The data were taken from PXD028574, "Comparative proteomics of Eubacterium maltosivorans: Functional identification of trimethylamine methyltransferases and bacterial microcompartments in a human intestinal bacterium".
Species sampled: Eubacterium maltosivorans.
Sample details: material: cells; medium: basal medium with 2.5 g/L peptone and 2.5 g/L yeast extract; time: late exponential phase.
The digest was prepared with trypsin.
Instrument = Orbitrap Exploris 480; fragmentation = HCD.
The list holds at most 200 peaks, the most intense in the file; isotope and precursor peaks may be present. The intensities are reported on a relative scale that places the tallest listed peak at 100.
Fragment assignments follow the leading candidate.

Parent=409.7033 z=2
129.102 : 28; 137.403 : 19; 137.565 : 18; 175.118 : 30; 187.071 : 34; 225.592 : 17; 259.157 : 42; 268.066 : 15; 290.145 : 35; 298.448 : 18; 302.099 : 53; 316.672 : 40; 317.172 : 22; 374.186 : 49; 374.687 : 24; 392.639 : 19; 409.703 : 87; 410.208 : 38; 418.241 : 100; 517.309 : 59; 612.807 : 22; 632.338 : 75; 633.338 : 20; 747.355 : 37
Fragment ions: y1+ +R = 175.118 | y2+ +D = 290.145 | y3+ +K = 418.241 | y4+ +V = 517.309 | y4++ = 259.157 | y5+ +D = 632.338 | y5++ = 316.672 | y6+ +D = 747.355 | y6++ = 374.186 | b2+ +AD = 187.071 | b3+ +D = 302.099 | parent++ = 409.703 | y5++ iso1 = 317.172 | y6++ iso1 = 374.687 | parent++ iso1 = 410.208 | y5+ iso1 = 633.338
Interpretation: ADDVKDR
ID confidence: firm
PTMs: none
Calculated mass: 817.3930 Da
Mass error: -1.2 ppm
Share of listed intensity explained: 83%
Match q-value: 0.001
Protein: CsbD family protein (CPZ25_002860, A0A4P9C4G3)
Residues: 56-62
Order not fixed by the main ion series: none